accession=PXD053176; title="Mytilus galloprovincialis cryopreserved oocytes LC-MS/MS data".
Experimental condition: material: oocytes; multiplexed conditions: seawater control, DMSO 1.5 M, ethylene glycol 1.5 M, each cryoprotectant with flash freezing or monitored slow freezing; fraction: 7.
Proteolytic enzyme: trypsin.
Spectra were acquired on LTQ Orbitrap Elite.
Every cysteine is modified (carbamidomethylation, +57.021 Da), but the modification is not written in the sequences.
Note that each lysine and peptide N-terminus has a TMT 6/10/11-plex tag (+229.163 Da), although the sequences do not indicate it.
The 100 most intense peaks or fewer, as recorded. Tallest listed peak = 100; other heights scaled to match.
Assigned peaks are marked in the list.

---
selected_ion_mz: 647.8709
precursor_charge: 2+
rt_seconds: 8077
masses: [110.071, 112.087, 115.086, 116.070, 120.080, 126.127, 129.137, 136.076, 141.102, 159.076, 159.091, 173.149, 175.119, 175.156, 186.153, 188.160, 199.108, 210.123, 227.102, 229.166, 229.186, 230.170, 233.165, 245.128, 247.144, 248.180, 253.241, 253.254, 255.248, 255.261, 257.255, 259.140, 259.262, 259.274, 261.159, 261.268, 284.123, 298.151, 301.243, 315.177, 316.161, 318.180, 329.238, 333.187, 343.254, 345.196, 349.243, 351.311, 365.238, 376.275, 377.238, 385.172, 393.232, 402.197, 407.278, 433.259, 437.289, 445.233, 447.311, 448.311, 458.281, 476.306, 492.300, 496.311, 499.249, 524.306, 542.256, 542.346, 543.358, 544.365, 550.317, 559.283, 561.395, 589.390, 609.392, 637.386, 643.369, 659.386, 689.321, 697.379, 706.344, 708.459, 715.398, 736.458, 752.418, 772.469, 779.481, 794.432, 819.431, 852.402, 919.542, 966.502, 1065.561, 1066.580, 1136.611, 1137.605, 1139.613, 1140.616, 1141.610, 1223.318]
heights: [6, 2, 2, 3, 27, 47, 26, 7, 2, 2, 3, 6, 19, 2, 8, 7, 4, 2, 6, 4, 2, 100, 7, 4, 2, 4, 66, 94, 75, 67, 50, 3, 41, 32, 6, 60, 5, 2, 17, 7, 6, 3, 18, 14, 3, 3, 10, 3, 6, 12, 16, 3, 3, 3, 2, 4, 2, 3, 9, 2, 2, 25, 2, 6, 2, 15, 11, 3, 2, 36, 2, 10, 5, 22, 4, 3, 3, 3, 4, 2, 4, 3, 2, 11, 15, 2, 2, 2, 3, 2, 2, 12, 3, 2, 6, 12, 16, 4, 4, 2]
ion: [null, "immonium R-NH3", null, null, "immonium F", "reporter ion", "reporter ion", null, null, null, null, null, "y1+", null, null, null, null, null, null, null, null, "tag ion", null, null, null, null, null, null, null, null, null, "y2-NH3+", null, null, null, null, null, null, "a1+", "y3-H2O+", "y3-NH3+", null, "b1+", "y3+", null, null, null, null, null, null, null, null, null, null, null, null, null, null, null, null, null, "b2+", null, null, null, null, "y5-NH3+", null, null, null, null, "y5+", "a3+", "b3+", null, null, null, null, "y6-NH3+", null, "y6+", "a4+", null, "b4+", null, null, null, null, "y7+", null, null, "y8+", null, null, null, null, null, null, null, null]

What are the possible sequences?
VFIFPEGTR, very strong

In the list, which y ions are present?
y1, y3, y5, y6, y7 and y8.